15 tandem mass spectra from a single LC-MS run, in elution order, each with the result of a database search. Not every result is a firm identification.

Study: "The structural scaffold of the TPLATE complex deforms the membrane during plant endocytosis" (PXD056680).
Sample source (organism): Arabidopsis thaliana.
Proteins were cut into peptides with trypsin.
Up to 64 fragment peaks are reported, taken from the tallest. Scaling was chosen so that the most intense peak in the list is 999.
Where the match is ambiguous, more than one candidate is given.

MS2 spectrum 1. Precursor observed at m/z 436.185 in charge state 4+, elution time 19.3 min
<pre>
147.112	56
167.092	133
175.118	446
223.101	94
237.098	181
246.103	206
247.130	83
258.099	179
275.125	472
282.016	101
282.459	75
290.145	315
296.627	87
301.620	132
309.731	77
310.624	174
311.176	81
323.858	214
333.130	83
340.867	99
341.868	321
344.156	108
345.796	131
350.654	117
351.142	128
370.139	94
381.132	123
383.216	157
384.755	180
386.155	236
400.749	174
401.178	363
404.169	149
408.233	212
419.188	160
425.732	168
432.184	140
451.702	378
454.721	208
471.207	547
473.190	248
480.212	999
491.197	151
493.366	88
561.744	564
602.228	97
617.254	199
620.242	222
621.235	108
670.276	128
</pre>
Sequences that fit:
1) HHESEYGTTH(cam)SEDR - moderate
Identified fragments:
175.118 y1 +R
290.145 y2 +D
419.188 y3 +E
350.654 y5++ +H(cam)S
401.178 y6++ +T
451.702 y7++ +T
480.212 y8++ +G
561.744 y9++ +Y
275.125 b2 +HH
404.169 b3 +E
491.197 b4 +S
246.103 b4++
620.242 b5 +E
310.624 b5++
471.207 y8-H2O++
617.254 y10-H2O++
386.155 b3-H2O
473.190 b4-H2O
237.098 b4-H2O++
602.228 b5-H2O
301.620 b5-H2O++
247.130 a2

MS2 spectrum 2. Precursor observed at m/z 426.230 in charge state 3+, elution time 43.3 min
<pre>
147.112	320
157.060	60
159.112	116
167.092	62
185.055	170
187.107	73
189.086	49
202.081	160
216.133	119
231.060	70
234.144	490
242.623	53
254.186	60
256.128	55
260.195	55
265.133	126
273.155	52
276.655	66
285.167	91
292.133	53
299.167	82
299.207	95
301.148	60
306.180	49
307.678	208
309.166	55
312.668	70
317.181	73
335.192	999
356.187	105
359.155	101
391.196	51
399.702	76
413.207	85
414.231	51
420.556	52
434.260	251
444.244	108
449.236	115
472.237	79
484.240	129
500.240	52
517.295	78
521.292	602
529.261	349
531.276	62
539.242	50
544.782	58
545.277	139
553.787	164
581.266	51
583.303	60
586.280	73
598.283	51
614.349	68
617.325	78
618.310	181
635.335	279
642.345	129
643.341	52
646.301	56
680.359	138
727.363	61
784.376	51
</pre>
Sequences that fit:
1) (cam)-IKDDLNSVTSK - high
Identified fragments:
147.112 y1 +K
234.144 y2 +S
335.192 y3 +T
434.260 y4 +V
521.292 y5 +S
635.335 y6 +N
553.787 y10++
299.207 b2 +(cam)-IK
414.231 b3 +D
529.261 b4 +D
265.133 b4++
642.345 b5 +L
216.133 y2-H2O
317.181 y3-H2O
617.325 y6-H2O
618.310 y6-NH3
309.166 y6-H2O++
544.782 y10-H2O++
545.277 y10-NH3++
256.128 b4-H2O++
312.668 b5-H2O++
413.207 b7-H2O++
614.349 a5
420.556 prec-NH3+++
159.112 internal-SV-CO
187.107 internal-SV
189.086 internal-TS
202.081 internal-NS
231.060 internal-DD
301.148 internal-NSV
359.155 internal-KDD
472.237 internal-KDDL

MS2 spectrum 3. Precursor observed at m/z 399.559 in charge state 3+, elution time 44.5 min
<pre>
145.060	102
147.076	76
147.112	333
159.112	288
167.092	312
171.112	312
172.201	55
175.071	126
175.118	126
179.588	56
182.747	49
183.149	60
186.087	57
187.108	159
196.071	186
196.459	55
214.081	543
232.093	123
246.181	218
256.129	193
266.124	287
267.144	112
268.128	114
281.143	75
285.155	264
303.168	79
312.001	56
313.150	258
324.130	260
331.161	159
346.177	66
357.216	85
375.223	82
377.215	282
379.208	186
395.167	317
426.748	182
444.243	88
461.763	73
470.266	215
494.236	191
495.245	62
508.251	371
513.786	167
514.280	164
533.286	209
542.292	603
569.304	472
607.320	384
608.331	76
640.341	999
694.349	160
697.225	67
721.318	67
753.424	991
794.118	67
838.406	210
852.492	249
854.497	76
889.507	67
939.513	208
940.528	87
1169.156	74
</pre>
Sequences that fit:
1) IGSSVIAH(cam)EVK - high
Identified fragments:
147.112 y1 +K
246.181 y2 +V
375.223 y3 +E
569.304 y4 +H(cam)
285.155 y4++
640.341 y5 +A
753.424 y6 +I
377.215 y6++
852.492 y7 +V
426.748 y7++
470.266 y8++ +S
513.786 y9++ +S
542.292 y10++ +G
171.112 b2 +IG
444.243 b5 +SSV
357.216 y3-H2O
533.286 y10-H2O++
145.060 internal-GS
147.076 internal-SS-CO
159.112 internal-SV-CO
175.071 internal-SS
187.108 internal-SV
214.081 internal-GSS-H2O
232.093 internal-GSS
266.124 internal-AH(cam)
324.130 internal-H(cam)E
331.161 internal-GSSV
379.208 internal-IAH(cam)
395.167 internal-AH(cam)E
494.236 internal-AH(cam)EV
508.251 internal-IAH(cam)E

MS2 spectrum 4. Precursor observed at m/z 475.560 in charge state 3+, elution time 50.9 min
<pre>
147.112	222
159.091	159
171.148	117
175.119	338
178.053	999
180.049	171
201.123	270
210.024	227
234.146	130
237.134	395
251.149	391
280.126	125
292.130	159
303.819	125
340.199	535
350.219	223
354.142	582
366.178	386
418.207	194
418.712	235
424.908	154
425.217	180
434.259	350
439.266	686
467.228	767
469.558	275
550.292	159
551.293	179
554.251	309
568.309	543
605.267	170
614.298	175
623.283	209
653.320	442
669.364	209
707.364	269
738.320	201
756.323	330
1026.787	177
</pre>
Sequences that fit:
1) SEHISSDTEVHLA - very high
Identified fragments:
340.199 y3 +HLA
439.266 y4 +V
568.309 y5 +E
669.364 y6 +T
354.142 b3 +SEH
467.228 b4 +I
554.251 b5 +S
756.323 b7 +SD
550.292 y5-H2O
623.283 b6-H2O
469.558 prec-H2O+++
350.219 internal-VHL
366.178 internal-EVH
425.217 internal-HISS

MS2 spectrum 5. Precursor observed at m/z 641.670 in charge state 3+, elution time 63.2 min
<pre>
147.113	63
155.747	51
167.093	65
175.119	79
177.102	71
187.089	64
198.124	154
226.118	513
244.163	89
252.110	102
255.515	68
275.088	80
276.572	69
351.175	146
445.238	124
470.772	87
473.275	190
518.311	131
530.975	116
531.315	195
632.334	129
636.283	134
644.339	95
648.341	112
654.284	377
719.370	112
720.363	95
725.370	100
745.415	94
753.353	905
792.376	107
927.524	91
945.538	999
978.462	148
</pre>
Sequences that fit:
1) (cam)-GHVTSDVPQPGTPAYIVK - very low
2) GH(cam)VTSDVPQPGTPAYIVK - very low
Identified fragments, taking the likeliest candidate:
147.113 y1 +K
945.538 y9
473.275 y9++
252.110 b2 +(cam)-GH
351.175 b3 +V
654.284 b6 +TSD
753.353 b7 +V
978.462 b9 +PQ
927.524 y9-H2O
198.124 internal-PQ-CO
226.118 internal-PQ

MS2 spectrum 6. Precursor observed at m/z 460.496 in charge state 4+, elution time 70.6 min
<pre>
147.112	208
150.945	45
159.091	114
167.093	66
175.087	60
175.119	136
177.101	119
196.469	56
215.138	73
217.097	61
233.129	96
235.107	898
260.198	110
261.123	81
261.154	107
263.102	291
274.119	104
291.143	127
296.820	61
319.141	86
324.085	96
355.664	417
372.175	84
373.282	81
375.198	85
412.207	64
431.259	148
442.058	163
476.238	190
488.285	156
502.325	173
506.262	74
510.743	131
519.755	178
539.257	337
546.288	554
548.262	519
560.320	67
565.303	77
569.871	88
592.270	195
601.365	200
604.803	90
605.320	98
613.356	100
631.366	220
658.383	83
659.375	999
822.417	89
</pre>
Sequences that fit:
1) ERTEH(cam)IQSGLEELIK - low
2) E(cam)RTEHIQSGLEELIK - very low
3) ERTE(cam)HIQSGLEELIK - very low
4) (cam)-ERTEHIQSGLEELIK - very low
Identified fragments, taking the likeliest candidate:
147.112 y1 +K
260.198 y2 +I
373.282 y3 +L
502.325 y4 +E
631.366 y5 +E
355.664 b5++
412.207 b6++ +I
476.238 b7++ +Q
519.755 b8++ +S
548.262 b9++ +G
604.803 b10++ +L
613.356 y5-H2O
510.743 b8-H2O++
539.257 b9-H2O++
372.175 internal-LEE

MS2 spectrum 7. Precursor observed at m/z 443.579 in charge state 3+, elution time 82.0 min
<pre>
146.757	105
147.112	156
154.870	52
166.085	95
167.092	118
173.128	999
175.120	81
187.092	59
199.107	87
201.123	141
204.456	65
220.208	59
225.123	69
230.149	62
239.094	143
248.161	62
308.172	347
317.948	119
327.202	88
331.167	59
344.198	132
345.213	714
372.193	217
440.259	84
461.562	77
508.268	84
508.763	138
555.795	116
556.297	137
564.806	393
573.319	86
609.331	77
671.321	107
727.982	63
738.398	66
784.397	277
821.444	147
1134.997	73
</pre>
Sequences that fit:
1) SLLH(cam)TFLDPTK - high
Identified fragments:
147.112 y1 +K
248.161 y2 +T
345.213 y3 +P
573.319 y5 +LD
821.444 y7 +TF
508.268 y8++ +H(cam)
564.806 y9++ +L
201.123 b2 +SL
609.331 b5 +LH(cam)T
230.149 y2-H2O
327.202 y3-H2O
556.297 y5-NH3
555.795 y9-H2O++
738.398 b6-H2O
173.128 a2
199.107 internal-PT
308.172 internal-LH(cam)

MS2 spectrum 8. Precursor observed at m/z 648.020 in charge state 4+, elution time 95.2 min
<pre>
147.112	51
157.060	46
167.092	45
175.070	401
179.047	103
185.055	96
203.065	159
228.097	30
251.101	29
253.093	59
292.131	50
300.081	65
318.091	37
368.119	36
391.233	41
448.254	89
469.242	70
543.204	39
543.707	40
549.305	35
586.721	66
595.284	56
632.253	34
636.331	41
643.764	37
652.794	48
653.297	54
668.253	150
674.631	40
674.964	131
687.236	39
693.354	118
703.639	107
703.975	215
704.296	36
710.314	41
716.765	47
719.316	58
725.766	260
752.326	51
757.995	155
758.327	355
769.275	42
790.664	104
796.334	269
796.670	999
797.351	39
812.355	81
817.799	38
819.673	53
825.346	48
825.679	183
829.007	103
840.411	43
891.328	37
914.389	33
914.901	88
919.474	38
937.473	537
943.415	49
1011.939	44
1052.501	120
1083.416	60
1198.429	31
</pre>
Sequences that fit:
1) DSDYSH(cam)GFGFDDHDPFGSTGPFK - low
Identified fragments:
147.112 y1 +K
391.233 y3 +PF
448.254 y4 +G
549.305 y5 +T
636.331 y6 +S
693.354 y7 +G
840.411 y8 +F
937.473 y9 +P
469.242 y9++
1052.501 y10 +D
595.284 y11++ +H
652.794 y12++ +D
710.314 y13++ +D
812.355 y15++ +GF
914.389 y17++ +GF
674.631 y18+++ +H(cam)
703.639 y19+++ +S
757.995 y20+++ +Y
796.334 y21+++ +D
825.346 y22+++ +S
203.065 b2 +DS
318.091 b3 +D
769.275 b13++
919.474 y9-H2O
185.055 b2-H2O
300.081 b3-H2O
817.799 b14-H2O++
175.070 a2
643.764 prec-NH3++++
251.101 internal-YS
253.093 internal-DH
368.119 internal-DDH
653.297 y12++ isotope
703.975 y19+++ isotope
758.327 y20+++ isotope

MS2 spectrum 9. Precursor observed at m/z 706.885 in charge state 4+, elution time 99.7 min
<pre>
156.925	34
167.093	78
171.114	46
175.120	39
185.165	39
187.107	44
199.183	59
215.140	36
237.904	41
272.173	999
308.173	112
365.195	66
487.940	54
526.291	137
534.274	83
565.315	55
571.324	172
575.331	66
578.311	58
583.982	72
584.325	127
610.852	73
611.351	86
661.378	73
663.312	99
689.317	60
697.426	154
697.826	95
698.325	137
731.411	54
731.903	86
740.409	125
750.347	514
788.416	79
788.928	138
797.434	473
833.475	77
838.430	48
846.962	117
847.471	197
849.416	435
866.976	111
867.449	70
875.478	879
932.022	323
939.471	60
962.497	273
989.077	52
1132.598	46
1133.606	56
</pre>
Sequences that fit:
1) VAH(cam)PLQPHLVATGTNVGIIVSEFDPR - low
2) VAHPLQPH(cam)LVATGTNVGIIVSEFDPR - very low
Identified fragments, taking the likeliest candidate:
175.120 y1 +R
272.173 y2 +P
534.274 y4 +FD
663.312 y5 +E
750.347 y6 +S
849.416 y7 +V
962.497 y8 +I
1132.598 y10 +GI
838.430 y16++
171.114 b2 +VA
365.195 b3 +H(cam)
575.331 b5 +PL
610.852 b11++
661.378 b12++ +T
740.409 b14++ +GT
797.434 b15++ +N
846.962 b16++ +V
875.478 b17++ +G
583.982 b17+++
932.022 b18++ +I
731.411 b14-H2O++
731.903 b14-NH3++
788.928 b15-NH3++
866.976 b17-NH3++
187.107 internal-VS
611.351 b11++ isotope
847.471 b16++ isotope
1133.606 y10 isotope

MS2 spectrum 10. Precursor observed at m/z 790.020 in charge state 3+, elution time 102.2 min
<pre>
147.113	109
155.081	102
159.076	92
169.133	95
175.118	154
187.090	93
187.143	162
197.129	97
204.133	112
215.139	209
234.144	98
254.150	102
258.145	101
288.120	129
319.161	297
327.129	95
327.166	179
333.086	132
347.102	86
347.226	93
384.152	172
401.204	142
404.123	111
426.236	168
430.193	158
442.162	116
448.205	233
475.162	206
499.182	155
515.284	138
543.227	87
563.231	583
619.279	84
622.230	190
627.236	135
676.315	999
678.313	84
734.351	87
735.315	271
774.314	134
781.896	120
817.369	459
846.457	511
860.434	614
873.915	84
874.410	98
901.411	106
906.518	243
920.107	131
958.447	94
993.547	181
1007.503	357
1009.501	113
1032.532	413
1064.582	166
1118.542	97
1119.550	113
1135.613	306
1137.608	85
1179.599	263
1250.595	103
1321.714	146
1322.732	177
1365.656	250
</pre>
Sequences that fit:
1) GC(cam)DAAFIGPNDDQFAILDED(cam)K - moderate
2) GC(cam)DAAFIGPNDDQFAILDEDK(cam) - very low
Identified fragments, taking the likeliest candidate:
147.113 y1 +K
319.161 y2 +D(cam)
448.205 y3 +E
563.231 y4 +D
676.315 y5 +L
860.434 y7 +AI
1007.503 y8 +F
1250.595 y10 +DQ
817.369 y14++
873.915 y15++ +I
333.086 b3 +GC(cam)D
404.123 b4 +A
475.162 b5 +A
622.230 b6 +F
735.315 b7 +I
430.193 y3-H2O
1118.542 y9-NH3
774.314 b8-H2O
155.081 internal-GP
327.129 internal-PND
347.102 internal-C(cam)DA
384.152 internal-GPND
874.410 y15++ isotope
1119.550 y9-NH3 isotope

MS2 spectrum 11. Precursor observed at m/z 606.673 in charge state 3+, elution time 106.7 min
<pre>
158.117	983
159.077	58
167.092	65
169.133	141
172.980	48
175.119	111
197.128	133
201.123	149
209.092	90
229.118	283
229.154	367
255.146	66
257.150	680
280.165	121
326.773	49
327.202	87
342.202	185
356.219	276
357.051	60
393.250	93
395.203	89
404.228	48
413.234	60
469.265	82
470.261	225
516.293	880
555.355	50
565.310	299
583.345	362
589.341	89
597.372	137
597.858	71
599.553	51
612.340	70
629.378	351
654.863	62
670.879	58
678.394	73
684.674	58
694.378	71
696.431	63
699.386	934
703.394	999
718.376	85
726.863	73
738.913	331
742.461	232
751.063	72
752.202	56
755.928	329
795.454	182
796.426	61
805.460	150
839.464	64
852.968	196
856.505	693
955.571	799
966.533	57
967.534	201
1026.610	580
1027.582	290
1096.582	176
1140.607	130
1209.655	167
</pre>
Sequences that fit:
1) IDIAPVLEGAVQH(cam)IASK - moderate
Identified fragments:
612.340 y5
839.464 y7 +VQ
967.534 y9 +GA
1096.582 y10 +E
1209.655 y11 +L
654.863 y12++ +V
703.394 y13++ +P
738.913 y14++ +A
795.454 y15++ +I
852.968 y16++ +D
229.118 b2 +ID
342.202 b3 +I
413.234 b4 +A
694.378 y13-H2O++
201.123 a2

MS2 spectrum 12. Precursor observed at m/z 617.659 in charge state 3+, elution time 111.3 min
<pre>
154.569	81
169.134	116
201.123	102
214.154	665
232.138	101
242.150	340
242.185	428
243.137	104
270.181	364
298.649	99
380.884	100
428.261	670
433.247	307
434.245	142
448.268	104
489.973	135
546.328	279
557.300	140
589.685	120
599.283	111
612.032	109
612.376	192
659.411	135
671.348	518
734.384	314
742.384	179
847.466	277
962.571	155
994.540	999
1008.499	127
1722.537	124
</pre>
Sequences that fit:
1) (cam)-VLYLLSFDTANEPVGR - moderate
Identified fragments:
232.138 y2 +GR
428.261 y4 +PV
557.300 y5 +E
671.348 y6 +N
742.384 y7 +A
270.181 b2 +(cam)-VL
433.247 b3 +Y
546.328 b4 +L
659.411 b5 +L
242.185 a2
201.123 internal-LS

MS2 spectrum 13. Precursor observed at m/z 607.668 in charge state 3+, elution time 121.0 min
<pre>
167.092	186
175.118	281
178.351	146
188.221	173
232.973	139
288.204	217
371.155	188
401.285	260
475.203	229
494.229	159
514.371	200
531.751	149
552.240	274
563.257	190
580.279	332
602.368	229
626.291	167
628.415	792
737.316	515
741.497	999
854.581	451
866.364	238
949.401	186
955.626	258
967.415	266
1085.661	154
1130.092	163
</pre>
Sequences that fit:
1) H(cam)DELGQETLLNLLLR - very low
2) (cam)-HDELGQETLLNLLLR - very low
3) HDE(cam)LGQETLLNLLLR - very low
Identified fragments, taking the likeliest candidate:
175.118 y1 +R
288.204 y2 +L
401.285 y3 +L
514.371 y4 +L
628.415 y5 +N
741.497 y6 +L
854.581 y7 +L
955.626 y8 +T
552.240 b4
737.316 b6 +GQ
866.364 b7 +E
967.415 b8 +T
949.401 b8-H2O
475.203 b8-H2O++
531.751 b9-H2O++
167.092 a1

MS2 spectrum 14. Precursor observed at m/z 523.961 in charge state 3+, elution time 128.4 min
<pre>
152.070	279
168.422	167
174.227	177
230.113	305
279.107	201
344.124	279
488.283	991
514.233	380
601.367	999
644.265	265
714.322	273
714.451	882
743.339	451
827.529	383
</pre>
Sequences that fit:
1) (cam)-ATPDMAVILLEIAR - very low
Identified fragments:
488.283 y4
601.367 y5 +L
714.451 y6 +L
827.529 y7 +I
230.113 b2 +(cam)-AT
644.265 b6
743.339 b7 +V
514.233 internal-PDMAV

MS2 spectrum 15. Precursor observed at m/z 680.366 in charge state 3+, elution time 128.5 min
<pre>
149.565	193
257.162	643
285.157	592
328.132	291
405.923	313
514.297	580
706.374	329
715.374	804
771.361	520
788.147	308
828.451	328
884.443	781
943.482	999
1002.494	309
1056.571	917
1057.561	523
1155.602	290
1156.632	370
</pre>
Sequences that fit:
1) (cam)-NLASAEQLVLDLSNPELR - very low
Identified fragments:
514.297 y4
715.374 y6 +SN
828.451 y7 +L
943.482 y8 +D
1056.571 y9 +L
285.157 b2 +(cam)-NL
771.361 b7
884.443 b8 +L
257.162 a2